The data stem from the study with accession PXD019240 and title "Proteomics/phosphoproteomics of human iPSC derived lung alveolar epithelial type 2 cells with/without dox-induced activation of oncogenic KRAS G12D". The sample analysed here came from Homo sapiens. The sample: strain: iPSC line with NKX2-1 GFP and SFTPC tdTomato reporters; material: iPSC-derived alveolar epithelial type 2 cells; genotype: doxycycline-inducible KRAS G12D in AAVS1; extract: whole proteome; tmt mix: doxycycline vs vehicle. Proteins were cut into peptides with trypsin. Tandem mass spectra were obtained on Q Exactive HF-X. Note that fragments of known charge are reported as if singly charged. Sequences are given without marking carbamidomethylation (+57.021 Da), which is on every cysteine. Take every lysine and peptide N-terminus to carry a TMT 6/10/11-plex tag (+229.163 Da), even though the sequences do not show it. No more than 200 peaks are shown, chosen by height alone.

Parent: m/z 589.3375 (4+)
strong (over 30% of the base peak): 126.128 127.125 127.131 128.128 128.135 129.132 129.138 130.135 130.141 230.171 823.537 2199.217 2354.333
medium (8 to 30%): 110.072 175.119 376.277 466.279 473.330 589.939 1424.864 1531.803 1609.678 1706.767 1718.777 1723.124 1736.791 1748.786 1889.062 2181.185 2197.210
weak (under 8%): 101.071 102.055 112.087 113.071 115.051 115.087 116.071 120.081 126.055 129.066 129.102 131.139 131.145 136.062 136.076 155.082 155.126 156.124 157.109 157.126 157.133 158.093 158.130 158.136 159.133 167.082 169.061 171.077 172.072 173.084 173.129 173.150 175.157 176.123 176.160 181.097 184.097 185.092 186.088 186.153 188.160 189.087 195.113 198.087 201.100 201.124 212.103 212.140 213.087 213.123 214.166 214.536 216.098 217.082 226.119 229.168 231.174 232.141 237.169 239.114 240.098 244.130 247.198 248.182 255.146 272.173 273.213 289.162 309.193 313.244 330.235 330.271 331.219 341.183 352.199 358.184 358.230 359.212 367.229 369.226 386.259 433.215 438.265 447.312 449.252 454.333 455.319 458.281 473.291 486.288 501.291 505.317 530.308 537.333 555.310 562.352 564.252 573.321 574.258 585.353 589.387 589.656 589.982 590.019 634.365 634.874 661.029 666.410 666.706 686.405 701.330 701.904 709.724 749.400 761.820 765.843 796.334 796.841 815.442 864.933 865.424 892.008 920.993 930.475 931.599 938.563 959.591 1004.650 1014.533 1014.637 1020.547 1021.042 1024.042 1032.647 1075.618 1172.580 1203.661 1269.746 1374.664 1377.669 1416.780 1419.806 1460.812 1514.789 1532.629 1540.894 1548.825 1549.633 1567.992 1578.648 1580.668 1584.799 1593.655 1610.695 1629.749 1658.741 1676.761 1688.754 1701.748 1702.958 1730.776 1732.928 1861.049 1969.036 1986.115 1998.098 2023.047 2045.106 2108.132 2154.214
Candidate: QQSIEDKEDKPPPR
How sure: very strong, 99%
Precursor mass error: -0.0 ppm
Bond coverage: 12 of 13
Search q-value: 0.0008
Protein match: Protein PRRC2B (PRRC2B, Q5JSZ5)
Taxon: Homo sapiens
Neutral mass: 2353.321 Da
Stretches of unproven order: K7-E8
Matched peaks:
precursor+: 2354.333
reporter ion: 128.128
reporter ion: 129.132
intact tag: 230.171
reporter ion: 130.135
reporter ion: 129.138
reporter ion: 127.131
reporter ion: 126.128
reporter ion: 130.141
reporter ion: 127.125
reporter ion: 128.135
y5+: 823.537
b9+: 1531.803
b10+: 1889.062
y1+: 175.119
y8+: 1424.864
y4+: 466.279
b6+: 930.475
b1+: 358.230
y3-NH3+: 352.199
imm(R-NH3): 112.087
b3+: 573.321
b8+: 1416.780
intact tag isotope: 231.174
b2+: 486.288
imm(E): 102.055
y1-NH3+: 158.093
imm(Q): 101.071
reporter ion: 131.139
b11+: 1986.115
y6+: 938.563
a1+: 330.235
b5+: 815.442
y1-H2O+: 157.109
y2-NH3+: 255.146
y3+: 369.226
y2+: 272.173
y4-NH3+: 449.252
b4+: 686.405
internal-KEDK: 959.591
b9-NH3+: 1514.789
b3-H2O+: 555.310
reporter ion: 131.145
y1+ isotope: 176.123